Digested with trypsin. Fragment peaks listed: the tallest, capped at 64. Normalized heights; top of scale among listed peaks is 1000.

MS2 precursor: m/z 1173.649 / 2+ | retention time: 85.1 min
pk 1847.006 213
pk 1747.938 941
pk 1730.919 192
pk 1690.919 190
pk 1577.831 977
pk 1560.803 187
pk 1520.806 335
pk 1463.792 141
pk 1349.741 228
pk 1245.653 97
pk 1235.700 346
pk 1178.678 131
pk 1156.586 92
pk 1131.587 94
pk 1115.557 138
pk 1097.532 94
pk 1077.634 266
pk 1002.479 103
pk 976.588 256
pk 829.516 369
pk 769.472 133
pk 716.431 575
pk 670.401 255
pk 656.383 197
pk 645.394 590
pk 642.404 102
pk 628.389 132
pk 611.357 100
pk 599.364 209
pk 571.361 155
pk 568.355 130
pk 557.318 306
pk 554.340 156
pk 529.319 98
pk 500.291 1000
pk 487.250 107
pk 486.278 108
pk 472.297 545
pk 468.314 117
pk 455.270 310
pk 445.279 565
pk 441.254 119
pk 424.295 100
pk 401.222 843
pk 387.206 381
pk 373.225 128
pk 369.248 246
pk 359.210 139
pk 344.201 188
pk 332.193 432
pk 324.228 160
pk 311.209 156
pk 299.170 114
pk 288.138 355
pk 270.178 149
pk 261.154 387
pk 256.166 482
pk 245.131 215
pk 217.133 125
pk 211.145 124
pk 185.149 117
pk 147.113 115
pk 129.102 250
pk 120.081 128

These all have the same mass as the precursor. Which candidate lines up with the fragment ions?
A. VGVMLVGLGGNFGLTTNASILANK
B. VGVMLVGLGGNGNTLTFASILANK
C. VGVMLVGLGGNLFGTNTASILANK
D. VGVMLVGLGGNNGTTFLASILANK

D

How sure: 0.99
Peak assignments: 500.291: b5 | 1577.831: y16 | 1747.938: y18 | 401.222: internal GVML | 645.394: y6 | 716.431: y7 | 445.279: y4 | 472.297: a5 | 256.166: b3 | 332.193: y3 | 261.154: y2 | 387.206: b4 | 829.516: y8 | 288.138: internal GVM | 1235.700: y12 | 1520.806: y15 | 1077.634: y10 | 976.588: y9 | 129.102: a2 | 1349.741: y13 | 245.131: internal ML | 1847.006: y19 | 599.364: b6 | 656.383: b7 | 1730.919: y18-NH3 | 1690.919: y17 | 344.201: internal VML | 1560.803: y16-NH3 | 571.361: a6 | 1463.792: y14 | 359.210: a4 | 769.472: b8 | 628.389: a7 | 1178.678: y11 | 120.081: F immonium | 147.113: y1 | 299.170: internal LAN